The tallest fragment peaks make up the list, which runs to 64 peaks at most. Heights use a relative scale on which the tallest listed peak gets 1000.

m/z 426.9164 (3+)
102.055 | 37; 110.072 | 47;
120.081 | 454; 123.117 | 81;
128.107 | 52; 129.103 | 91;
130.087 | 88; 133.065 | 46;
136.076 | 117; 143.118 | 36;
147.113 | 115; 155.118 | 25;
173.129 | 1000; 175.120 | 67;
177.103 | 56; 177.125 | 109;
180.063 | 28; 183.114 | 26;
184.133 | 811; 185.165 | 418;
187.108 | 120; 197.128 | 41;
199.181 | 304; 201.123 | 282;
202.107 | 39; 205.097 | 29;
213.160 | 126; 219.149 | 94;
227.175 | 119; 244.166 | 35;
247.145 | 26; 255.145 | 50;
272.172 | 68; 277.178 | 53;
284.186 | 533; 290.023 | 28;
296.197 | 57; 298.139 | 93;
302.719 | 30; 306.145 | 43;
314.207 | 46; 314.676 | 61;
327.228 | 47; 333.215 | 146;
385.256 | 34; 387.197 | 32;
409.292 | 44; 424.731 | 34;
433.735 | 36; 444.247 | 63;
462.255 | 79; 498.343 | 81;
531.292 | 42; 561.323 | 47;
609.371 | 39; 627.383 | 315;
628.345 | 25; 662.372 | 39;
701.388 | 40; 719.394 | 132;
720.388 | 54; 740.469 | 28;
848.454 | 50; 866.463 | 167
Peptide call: SLLVFGTVEK[Carboxymethyl]K [0.75]
Precursor neutral mass: 1277.727 Da
Assignments: 173.129 (a2+); 120.081 (immonium F); 201.123 (b2+); 866.463 (y7+); 333.215 (y2+); 719.394 (y6+); 147.113 (y1+); 129.103 (y1-H2O+); 130.087 (y1-NH3+); 462.255 (y3+); 444.247 (y3-H2O+); 296.197 (b3-H2O+); 848.454 (y7-H2O+); 561.323 (y4+); 314.207 (b3+); 306.145 (internal-FGT); 701.388 (y6-H2O+); 662.372 (y5+); 102.055 (immonium E); 433.735 (y7++); 424.731 (y7-H2O++); 183.114 (b2-H2O+)

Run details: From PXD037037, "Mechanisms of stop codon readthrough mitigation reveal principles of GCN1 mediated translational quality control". Species in the dataset: Caenorhabditis elegans and Homo sapiens. The digest was prepared with trypsin. Instrument and fragmentation method: Q Exactive HF, HCD.